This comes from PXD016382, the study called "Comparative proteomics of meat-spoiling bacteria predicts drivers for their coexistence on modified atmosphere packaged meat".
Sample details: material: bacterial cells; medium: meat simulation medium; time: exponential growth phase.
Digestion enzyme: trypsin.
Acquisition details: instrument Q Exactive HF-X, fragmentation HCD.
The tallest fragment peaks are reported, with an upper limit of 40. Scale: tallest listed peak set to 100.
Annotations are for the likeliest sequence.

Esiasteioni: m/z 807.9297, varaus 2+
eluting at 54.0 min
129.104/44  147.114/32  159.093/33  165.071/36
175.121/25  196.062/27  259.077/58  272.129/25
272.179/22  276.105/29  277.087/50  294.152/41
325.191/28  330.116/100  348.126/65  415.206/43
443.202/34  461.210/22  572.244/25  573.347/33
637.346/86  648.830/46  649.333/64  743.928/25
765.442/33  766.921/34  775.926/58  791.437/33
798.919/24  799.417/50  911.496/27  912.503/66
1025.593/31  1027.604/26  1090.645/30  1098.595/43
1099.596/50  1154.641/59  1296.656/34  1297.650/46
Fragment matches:
129.10	y1-H2O
147.11	y1
259.08	b2-H2O
277.09	b2
294.15	y2
330.12	b3-H2O
348.13	b3
443.20	b4-H2O
461.21	b4
572.24	b5-H2O
573.35	y5-CH4SO
637.35	y5
765.44	y6
775.93	precursor-CH4SO++
798.92	precursor-H2O++
799.42	precursor-NH3++
912.50	y7
1025.59	y8
1090.65	y9-CH4SO
1154.64	y9
Best candidate: EM[+15.9949]AIELFKPFVM[+15.9949]K 99%
Elemental formula: C75H119N15O20S2; Calculated mass: 1613.8197 Da; Intensity explained: 57%; Bonds covered: 9 of 12; Residues whose order the peaks leave open: E1-M2, P9-V11